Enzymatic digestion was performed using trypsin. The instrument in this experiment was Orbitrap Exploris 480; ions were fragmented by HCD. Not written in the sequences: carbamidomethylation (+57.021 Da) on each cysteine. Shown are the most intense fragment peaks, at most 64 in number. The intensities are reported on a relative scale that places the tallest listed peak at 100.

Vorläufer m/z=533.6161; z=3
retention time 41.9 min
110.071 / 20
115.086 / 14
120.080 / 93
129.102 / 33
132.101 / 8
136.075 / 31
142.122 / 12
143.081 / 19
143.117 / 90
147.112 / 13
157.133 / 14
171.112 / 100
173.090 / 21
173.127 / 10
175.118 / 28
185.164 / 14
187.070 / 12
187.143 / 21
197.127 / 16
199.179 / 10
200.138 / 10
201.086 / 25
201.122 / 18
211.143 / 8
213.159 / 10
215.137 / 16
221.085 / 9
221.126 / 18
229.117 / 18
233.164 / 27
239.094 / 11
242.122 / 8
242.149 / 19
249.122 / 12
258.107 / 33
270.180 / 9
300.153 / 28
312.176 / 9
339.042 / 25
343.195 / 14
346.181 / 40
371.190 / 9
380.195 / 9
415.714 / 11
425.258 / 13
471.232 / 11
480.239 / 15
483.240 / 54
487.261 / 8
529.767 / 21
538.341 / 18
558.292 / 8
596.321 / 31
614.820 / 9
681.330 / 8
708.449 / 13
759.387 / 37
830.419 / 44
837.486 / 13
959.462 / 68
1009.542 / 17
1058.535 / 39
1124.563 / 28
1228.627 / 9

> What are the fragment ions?
110.071 = imm. H, 115.086 = internal-AA-CO, 136.075 = imm. Y, 143.081 = internal-AA, 143.117 = a2, 171.112 = b2, 173.090 = internal-AE-CO, 175.118 = y1, 185.164 = internal-LV-CO, 187.070 = internal-EG, 201.086 = internal-AE, 201.122 = internal-VE-CO, 213.159 = internal-LV, 229.117 = internal-VE, 242.122 = y5++, 242.149 = b3, 258.107 = internal-AEG, 270.180 = internal-GLV, 300.153 = internal-EGL, 343.195 = a4, 346.181 = y4, 371.190 = b4, 380.195 = y7++, 415.714 = y8++, 471.232 = y9-H2O++, 480.239 = y9++, 483.240 = y5, 529.767 = y10++, 596.321 = y6, 614.820 = y12++, 759.387 = y7, 830.419 = y8, 959.462 = y9, 1058.535 = y10, 1228.627 = y12

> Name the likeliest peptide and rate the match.
#1 VAAEGLVEAYIHGGGR: very high
Looks chimeric with: ITFIDGDEGILLHR (3+, m/z 533.62): 215.137 = b2, 312.176 = y2, 425.258 = y3, 538.341 = y4, 708.449 = y6, 837.486 = y7, 1009.542 = y9, 1124.563 = y10